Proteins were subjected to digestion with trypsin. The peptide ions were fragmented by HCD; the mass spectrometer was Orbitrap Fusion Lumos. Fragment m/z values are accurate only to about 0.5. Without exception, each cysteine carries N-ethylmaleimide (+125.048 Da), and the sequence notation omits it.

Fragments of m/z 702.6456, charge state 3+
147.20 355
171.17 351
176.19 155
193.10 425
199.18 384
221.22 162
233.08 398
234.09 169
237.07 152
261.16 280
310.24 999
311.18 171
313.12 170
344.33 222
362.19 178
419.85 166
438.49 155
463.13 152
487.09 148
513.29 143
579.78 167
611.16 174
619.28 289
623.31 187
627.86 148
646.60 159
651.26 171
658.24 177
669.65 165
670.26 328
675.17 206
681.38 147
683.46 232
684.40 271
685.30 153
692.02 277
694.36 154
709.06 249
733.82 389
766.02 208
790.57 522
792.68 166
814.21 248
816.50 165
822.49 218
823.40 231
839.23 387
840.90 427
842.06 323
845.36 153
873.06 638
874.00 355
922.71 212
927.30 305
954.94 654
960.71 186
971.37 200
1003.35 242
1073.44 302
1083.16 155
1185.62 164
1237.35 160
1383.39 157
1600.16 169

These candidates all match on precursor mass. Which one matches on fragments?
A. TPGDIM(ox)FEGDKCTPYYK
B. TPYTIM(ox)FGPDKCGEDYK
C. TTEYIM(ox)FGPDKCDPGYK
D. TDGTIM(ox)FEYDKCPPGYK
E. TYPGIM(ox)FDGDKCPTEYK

(B)
Matched b and y ions stand at 5 for A, 16 for B, 4 for C, 4 for D and 5 for E.

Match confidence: 99%
Marked peaks:
147.20,y1
310.24,y2
839.23,y6
766.02,y12^2
822.49,y13^2
873.06,y14^2
1003.35,y16^2
199.18,b2
362.19,b3
463.13,b4
683.46,y11-H2O^2
171.17,a2